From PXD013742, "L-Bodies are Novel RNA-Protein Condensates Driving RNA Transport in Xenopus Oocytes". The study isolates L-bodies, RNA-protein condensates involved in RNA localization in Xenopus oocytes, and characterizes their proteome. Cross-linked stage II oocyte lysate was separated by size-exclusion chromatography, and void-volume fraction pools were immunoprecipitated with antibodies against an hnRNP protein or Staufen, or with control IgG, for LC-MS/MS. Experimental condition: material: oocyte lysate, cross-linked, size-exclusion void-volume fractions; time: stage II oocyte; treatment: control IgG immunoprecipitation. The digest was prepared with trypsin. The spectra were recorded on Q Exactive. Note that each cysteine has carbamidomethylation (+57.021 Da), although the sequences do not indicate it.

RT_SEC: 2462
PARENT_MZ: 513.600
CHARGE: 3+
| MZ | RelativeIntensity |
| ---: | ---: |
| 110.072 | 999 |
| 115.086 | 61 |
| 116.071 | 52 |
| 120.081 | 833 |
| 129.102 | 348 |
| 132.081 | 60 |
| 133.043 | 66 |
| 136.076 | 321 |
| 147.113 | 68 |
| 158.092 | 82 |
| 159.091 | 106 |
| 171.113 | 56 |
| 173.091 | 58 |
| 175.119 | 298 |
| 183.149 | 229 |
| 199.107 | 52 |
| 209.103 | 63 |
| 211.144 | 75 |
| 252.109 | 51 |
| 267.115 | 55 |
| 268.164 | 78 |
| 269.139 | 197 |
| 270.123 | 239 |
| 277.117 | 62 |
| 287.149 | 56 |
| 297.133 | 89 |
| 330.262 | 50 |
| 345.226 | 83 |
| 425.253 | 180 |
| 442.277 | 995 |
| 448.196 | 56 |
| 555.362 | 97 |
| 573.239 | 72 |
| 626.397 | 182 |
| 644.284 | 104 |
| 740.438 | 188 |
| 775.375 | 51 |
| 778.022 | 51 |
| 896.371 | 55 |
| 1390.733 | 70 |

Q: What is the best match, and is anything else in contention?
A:
1) QWFEAHNALPLGR, very high, 99%

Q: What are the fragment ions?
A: 175.119 = y1+; 345.226 = y3+; 442.277 = y4+; 555.362 = y5+; 626.397 = y6+; 740.438 = y7+; 158.092 = y1-NH3+; 425.253 = y4-NH3+; 297.133 = b2-H2O+; 573.239 = b4-H2O+; 644.284 = b5-H2O+; 896.371 = b7-NH3+; 448.196 = b7-H2O++; 287.149 = a2+; 171.113 = internal LG; 183.149 = internal LP-CO; 209.103 = internal AH; 211.144 = internal LP; 252.109 = internal HN; 268.164 = internal PLG; 277.117 = internal FE; 110.072 = immonium H; 120.081 = immonium F; 159.091 = immonium W

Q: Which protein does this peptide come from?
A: 40S ribosomal protein S8 (rps8.L, Q6DJI0), residues 111 to 123 (shared; other genes: 2).